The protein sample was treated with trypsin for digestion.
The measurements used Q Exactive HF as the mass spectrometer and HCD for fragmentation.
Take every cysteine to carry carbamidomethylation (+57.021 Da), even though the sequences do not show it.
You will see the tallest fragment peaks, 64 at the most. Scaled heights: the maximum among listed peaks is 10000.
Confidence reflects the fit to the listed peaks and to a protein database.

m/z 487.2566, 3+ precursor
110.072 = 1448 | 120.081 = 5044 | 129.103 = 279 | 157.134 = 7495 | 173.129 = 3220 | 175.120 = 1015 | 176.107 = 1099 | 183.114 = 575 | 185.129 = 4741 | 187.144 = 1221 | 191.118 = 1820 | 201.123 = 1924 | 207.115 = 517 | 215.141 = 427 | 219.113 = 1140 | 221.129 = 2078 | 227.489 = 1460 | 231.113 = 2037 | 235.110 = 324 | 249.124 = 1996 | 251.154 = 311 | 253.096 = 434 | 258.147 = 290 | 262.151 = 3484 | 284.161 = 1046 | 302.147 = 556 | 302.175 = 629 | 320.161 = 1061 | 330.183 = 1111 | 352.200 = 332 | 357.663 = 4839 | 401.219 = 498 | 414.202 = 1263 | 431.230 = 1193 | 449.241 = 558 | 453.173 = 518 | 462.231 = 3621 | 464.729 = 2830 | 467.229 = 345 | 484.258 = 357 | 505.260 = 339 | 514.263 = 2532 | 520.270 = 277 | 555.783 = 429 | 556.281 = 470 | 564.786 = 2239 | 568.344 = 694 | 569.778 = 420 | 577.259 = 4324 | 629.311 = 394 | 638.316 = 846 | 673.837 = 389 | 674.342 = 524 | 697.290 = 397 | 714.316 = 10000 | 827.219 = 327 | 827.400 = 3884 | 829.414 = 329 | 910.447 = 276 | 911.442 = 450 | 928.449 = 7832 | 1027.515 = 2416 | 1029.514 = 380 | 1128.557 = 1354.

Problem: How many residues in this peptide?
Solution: 13 residues long.

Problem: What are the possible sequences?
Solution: LAFTVTIHDAESR
Estimated confidence: 0.99

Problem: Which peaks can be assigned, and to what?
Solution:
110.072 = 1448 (imm. H) | 120.081 = 5044 (imm. F) | 129.103 = 279 (unassigned) | 157.134 = 7495 (a2) | 173.129 = 3220 (TV-CO internal) | 175.120 = 1015 (y1) | 176.107 = 1099 (unassigned) | 183.114 = 575 (TV-H2O internal) | 185.129 = 4741 (b2) | 187.144 = 1221 (TI-CO internal) | 191.118 = 1820 (AF-CO internal) | 201.123 = 1924 (TV internal) | 207.115 = 517 (unassigned) | 215.141 = 427 (TI internal) | 219.113 = 1140 (AF internal) | 221.129 = 2078 (FT-CO internal) | 227.489 = 1460 (unassigned) | 231.113 = 2037 (FT-H2O internal) | 235.110 = 324 (unassigned) | 249.124 = 1996 (FT internal) | 251.154 = 311 (unassigned) | 253.096 = 434 (unassigned) | 258.147 = 290 (unassigned) | 262.151 = 3484 (y2) | 284.161 = 1046 (unassigned) | 302.147 = 556 (AFT-H2O internal) | 302.175 = 629 (unassigned) | 320.161 = 1061 (AFT internal) | 330.183 = 1111 (unassigned) | 352.200 = 332 (TIH internal) | 357.663 = 4839 (y6²⁺) | 401.219 = 498 (unassigned) | 414.202 = 1263 (y7²⁺) | 431.230 = 1193 (unassigned) | 449.241 = 558 (FTVT internal) | 453.173 = 518 (HDAE internal) | 462.231 = 3621 (y4) | 464.729 = 2830 (y8²⁺) | 467.229 = 345 (TIHD internal) | 484.258 = 357 (unassigned) | 505.260 = 339 (y9-H2O²⁺) | 514.263 = 2532 (y9²⁺) | 520.270 = 277 (unassigned) | 555.783 = 429 (y10-H2O²⁺) | 556.281 = 470 (y10-H2O²⁺ iso1) | 564.786 = 2239 (y10²⁺) | 568.344 = 694 (unassigned) | 569.778 = 420 (unassigned) | 577.259 = 4324 (y5) | 629.311 = 394 (y11-H2O²⁺) | 638.316 = 846 (y11²⁺) | 673.837 = 389 (y12²⁺) | 674.342 = 524 (y12²⁺ iso1) | 697.290 = 397 (y6-NH3) | 714.316 = 10000 (y6) | 827.219 = 327 (unassigned) | 827.400 = 3884 (y7) | 829.414 = 329 (unassigned) | 910.447 = 276 (y8-H2O) | 911.442 = 450 (unassigned) | 928.449 = 7832 (y8) | 1027.515 = 2416 (y9) | 1029.514 = 380 (unassigned) | 1128.557 = 1354 (y10).

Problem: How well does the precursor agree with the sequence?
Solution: The expected m/z is 487.2562, making the error +0.9 ppm.

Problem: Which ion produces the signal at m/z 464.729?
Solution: m/z: 464.729 | Ion: y8²⁺ | Description: the last 8 residues (TIHDAESR), charge 2+